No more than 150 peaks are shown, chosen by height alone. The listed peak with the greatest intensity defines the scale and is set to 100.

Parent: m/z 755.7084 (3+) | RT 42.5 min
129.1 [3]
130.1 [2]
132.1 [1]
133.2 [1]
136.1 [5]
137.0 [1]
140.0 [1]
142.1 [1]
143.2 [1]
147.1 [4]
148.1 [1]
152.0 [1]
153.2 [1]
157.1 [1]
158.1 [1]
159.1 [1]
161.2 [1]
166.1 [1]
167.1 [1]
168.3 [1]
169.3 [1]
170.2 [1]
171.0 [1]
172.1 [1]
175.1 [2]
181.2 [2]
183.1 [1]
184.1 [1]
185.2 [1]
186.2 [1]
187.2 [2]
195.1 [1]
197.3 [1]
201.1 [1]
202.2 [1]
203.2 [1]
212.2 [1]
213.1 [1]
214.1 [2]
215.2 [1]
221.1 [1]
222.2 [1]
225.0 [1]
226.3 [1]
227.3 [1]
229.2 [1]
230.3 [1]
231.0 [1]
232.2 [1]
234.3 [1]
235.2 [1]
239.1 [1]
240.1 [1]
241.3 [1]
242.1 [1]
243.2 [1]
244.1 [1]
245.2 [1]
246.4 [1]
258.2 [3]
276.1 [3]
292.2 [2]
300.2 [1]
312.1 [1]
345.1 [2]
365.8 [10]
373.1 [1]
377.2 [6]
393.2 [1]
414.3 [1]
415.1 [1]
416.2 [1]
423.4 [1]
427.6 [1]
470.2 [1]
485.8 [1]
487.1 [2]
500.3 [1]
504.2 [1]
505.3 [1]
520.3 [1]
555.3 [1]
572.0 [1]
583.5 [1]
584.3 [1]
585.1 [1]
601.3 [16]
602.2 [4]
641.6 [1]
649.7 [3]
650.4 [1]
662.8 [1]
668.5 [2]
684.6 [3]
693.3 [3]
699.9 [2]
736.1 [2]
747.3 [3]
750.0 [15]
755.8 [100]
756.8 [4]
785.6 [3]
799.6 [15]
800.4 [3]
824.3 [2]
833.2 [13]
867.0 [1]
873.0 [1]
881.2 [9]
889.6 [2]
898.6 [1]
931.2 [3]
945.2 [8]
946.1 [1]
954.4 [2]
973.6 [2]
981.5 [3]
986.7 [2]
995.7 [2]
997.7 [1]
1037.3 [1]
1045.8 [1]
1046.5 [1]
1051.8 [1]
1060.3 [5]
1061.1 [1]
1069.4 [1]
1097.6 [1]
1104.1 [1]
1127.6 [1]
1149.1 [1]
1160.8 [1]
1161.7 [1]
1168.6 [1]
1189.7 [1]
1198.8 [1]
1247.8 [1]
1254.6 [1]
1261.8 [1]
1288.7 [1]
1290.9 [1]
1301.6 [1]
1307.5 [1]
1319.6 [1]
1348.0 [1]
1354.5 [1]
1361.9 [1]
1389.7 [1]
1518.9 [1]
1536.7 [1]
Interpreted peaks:
y1 147.1
y2 276.1
y3 377.2
y4 505.3
y5 668.5
y14²⁺ 833.2
b5 601.3
b8²⁺ 485.8
b11²⁺ 649.7
b12²⁺ 693.3
b14²⁺ 799.6
b15²⁺ 881.2
b16²⁺ 945.2
b17²⁺ 995.7
b18²⁺ 1060.3
y17-H2O²⁺ 981.5
b12-H2O²⁺ 684.6
b17-H2O²⁺ 986.7
imm. Y 136.1
b5 M+1 602.2
Proposed sequence: REEADVRNQAESLVYQTEK
Match confidence: confident
Chemical formula: C94H153N29O36; Theoretical neutral mass: 2264.1033 Da; Mass error: +0.0 ppm; Share of listed intensity explained: 31%; Bonds covered: 9 of 18; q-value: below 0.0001; Organism: Mycolicibacterium smegmatis; Neutral mass: 2264.103 Da; Residues whose order the peaks leave open: R1-D5, V6-N8, Q9-E11, L13-V14

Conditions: Sample organism: Mycolicibacterium smegmatis. Whole-cell proteomics of Mycobacterium smegmatis wild type and a nagA deletion mutant grown in 7H9 medium to mid-exponential phase. The study asks how loss of the GlcNAc-6-P deacetylase NagA changes cell wall related protein abundance. Recorded for this sample: material: whole cells; medium: Middlebrook 7H9; time: mid-exponential phase (OD600 0.8); genotype: wild type. Peptides were generated by digestion with trypsin. Spectra from Orbitrap Fusion. The fragment scans are low resolution (about ±0.5 m/z).